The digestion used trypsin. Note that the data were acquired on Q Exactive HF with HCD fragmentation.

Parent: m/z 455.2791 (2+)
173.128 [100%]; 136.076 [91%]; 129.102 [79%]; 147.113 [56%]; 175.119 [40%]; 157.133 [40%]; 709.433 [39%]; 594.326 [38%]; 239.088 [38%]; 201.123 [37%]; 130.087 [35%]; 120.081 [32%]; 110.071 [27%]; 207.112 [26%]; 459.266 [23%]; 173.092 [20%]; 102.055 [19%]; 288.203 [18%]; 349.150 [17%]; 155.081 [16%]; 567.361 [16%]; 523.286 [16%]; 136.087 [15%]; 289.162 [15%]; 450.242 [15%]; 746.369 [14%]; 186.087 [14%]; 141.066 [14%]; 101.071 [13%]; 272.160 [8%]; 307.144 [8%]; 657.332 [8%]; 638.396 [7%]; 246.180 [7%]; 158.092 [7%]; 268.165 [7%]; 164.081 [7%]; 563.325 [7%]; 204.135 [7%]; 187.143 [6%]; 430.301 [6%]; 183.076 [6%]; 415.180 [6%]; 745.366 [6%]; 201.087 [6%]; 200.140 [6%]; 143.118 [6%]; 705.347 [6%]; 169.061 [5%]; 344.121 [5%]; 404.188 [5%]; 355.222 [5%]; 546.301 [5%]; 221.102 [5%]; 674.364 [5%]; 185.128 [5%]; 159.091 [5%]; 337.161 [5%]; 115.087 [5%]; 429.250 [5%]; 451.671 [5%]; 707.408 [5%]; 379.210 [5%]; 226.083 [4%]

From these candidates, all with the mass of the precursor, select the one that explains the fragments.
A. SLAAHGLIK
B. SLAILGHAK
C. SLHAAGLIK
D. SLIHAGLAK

A (SLAAHGLIK). Count the b and y ions that match: 8 for A, 6 for B, 5 for C and 4 for D.

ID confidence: 0.98
What each peak is: imm(H) at 110.071; y1-18 at 129.102; y1-17 at 130.087; y1 at 147.113; a2 at 173.128; b2 at 201.123; b3 at 272.160; AAHG internal at 337.161; y7(2+) at 355.222; AHGL internal at 379.210; y4 at 430.301; y5 at 567.361; y6 at 638.396; y7 at 709.433